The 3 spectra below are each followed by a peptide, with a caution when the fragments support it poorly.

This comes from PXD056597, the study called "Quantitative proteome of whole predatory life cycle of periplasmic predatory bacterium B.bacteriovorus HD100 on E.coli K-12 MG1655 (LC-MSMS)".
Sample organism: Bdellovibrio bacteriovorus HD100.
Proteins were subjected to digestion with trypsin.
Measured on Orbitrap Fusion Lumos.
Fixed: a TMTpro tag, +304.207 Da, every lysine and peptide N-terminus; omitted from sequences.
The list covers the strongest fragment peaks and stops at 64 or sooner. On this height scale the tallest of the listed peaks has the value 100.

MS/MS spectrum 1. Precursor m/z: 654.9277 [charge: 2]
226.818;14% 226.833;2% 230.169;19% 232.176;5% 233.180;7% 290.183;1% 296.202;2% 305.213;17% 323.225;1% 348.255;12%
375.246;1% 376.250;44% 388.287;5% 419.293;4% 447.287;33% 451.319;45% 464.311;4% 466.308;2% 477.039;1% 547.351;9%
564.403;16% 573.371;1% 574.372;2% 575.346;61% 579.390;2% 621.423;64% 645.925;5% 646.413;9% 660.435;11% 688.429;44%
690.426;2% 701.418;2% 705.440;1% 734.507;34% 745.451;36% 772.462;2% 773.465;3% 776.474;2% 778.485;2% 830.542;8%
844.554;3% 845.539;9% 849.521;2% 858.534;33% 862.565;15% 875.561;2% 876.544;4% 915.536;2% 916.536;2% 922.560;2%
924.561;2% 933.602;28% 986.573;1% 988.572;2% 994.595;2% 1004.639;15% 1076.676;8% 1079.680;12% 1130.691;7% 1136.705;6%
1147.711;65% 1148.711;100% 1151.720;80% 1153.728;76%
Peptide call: AAQLGLK, 0.50 / AAQIGLK, 0.50
Neutral mass: 1307.841 Da
Assigned peaks for the leading candidate:
451.32: y(1)
564.40: y(2)
621.42: y(3)
734.51: y(4)
862.57: y(5)
933.60: y(6)
376.25: b(1)
447.29: b(2)
575.35: b(3)
688.43: b(4)
745.45: b(5)
858.53: b(6)
845.54: y(5)-NH3
348.26: a(1)
419.29: a(2)
547.35: a(3)
660.44: a(4)
830.54: a(6)
645.93: parent-H2O++
646.41: parent-NH3++
305.21: intact tag

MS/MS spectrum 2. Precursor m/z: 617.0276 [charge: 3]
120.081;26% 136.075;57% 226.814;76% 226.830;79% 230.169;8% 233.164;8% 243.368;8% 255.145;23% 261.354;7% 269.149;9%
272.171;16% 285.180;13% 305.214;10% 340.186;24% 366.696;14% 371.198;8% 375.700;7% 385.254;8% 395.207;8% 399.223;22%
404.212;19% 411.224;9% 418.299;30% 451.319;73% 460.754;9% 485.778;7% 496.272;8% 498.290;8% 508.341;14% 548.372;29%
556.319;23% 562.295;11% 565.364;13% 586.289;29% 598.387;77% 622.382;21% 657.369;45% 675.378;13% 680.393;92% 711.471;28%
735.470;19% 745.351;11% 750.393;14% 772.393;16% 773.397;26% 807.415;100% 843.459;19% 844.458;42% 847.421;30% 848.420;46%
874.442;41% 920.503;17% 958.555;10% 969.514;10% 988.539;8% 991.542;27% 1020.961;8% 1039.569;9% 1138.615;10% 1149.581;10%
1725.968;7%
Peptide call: TNTEGIAFLFK, 0.99
Modifications: only the fixed ones; Matched intensity: 25%; Protein's organism: Bdellovibrio bacteriovorus; Neutral mass: 1848.061 Da
Assigned peaks:
451.32: y(1)
598.39: y(2)
711.47: y(3)
750.39: b(4)
807.42: b(5)
920.50: b(6)
991.54: b(7)
120.08: Imm-F
305.21: intact tag

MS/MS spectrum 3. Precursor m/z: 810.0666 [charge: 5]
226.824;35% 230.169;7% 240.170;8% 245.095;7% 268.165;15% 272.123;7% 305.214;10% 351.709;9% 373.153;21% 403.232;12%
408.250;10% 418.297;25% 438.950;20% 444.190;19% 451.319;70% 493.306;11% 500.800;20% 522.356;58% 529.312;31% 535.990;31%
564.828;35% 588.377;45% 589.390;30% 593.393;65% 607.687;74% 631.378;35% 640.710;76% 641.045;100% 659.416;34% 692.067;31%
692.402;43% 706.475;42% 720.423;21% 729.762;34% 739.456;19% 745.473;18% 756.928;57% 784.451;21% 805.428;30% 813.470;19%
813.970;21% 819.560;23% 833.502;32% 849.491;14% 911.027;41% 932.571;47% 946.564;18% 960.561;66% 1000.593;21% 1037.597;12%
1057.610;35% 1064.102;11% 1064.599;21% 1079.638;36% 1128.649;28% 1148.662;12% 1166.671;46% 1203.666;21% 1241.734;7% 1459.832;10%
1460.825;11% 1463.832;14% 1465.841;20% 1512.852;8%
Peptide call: IIVDKHYQTNVPGIYAIGDVIAGPMLAHK, 0.99
Modifications: only the fixed ones; Matched intensity: 65%; Protein's organism: Bdellovibrio bacteriovorus; Neutral mass: 4045.297 Da
Assigned peaks:
451.32: y(1)
588.38: y(2)
659.42: y(3)
1000.59: y(6)
500.80: y(6)++
1057.61: y(7)
529.31: y(7)++
1128.65: y(8)
564.83: y(8)++
1241.73: y(9)
1512.85: y(12)
756.93: y(12)++
813.47: y(13)++
1064.10: y(18)++
418.30: b(1)
745.47: b(4)
589.39: b(5)++
438.95: b(6)+++
739.46: b(7)++
493.31: b(7)+++
535.99: b(8)+++
911.03: b(10)++
607.69: b(10)+++
960.56: b(11)++
640.71: b(11)+++
1037.60: b(13)++
692.07: b(13)+++
729.76: b(14)+++
1459.83: b(21)++
1166.67: b(15)-H2O++
268.17: PGI internal
272.12: GDV internal
305.21: intact tag
641.05: b(11)+++ isotope
692.40: b(13)+++ isotope
813.97: y(13)++ isotope
1064.60: y(18)++ isotope
Probable second peptide in the scan: TNVTLVFSPM[Oxidation]QALLAAK, 3+, precursor 810.14. Ions: y(2) 522.36, y(3) 593.39, y(4) 706.48, b(4) 720.42, y(5) 819.56, b(5) 833.50, b(6) 932.57, b(7) 1079.64